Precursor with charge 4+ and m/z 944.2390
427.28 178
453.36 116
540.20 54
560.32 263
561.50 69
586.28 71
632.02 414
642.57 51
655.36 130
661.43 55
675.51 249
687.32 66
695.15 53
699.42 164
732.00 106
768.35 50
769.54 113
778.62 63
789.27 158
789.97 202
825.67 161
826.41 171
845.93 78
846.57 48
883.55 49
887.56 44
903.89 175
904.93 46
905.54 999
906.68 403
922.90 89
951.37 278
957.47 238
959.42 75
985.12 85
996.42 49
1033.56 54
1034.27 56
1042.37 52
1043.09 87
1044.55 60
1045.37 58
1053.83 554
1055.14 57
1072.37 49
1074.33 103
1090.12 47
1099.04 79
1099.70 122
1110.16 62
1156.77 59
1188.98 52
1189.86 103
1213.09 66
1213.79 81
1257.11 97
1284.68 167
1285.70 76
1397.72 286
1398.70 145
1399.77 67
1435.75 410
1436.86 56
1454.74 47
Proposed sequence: [Acetyl]-MDSSNPERDPLLGTINDADIDISK[TMT6plex]PFTPSK[TMT6plex]
ID confidence: 99%
Other contenders: none in contention
PTMs: acetylation on the N-terminus, a TMT 6/10/11-plex tag on K24 and a TMT 6/10/11-plex tag on K30 | Formula: C158[13C]8H267N39[15N]2O56S | Monoisotopic mass: 3772.9235 Da | Precursor error: +0.9 ppm | Intensity explained: 59% | Cleavages seen: 15 of 29 | Protein: Transmembrane protein (PAPYR_4198, A0ABQ8UMV9) | Residues: 1-30 | Protein's organism: Paratrimastix pyriformis | Neutral mass: 3772.927 Da | Order not fixed by the main ion series: M1-R8, N16-A18, D19-D21, P25-F26, P28-K30
Fragment annotation: 453.36 y6^2+, 560.32 y3, 561.50 y3 isotope, 586.28 b10^2+, 632.02 y7^2+, 661.43 y4, 675.51 y8^2+, 699.42 b12^2+, 732.00 y9^2+, 778.62 b14^2+, 887.56 y6-H2O, 903.89 y12^2+, 905.54 y6, 906.68 y6 isotope, 957.47 b24^3+, 959.42 b8, 985.12 b18^2+, 1053.83 y15^2+, 1074.33 b9, 1090.12 b20-H2O^2+, 1110.16 y16^2+, 1213.09 b22^2+, 1284.68 b11, 1285.70 b11 isotope, 1397.72 b12, 1398.70 b12 isotope, 1454.74 b13

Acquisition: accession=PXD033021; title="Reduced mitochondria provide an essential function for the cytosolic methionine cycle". The sample comes from Paratrimastix pyriformis. The sample: material: cells; tmt channels: differential centrifugation subcellular fractions (LOPIT). Digestion of the proteins employed trypsin. Instrument: Orbitrap Fusion; fragmentation: CID. Fragment m/z values are accurate only to about 0.5.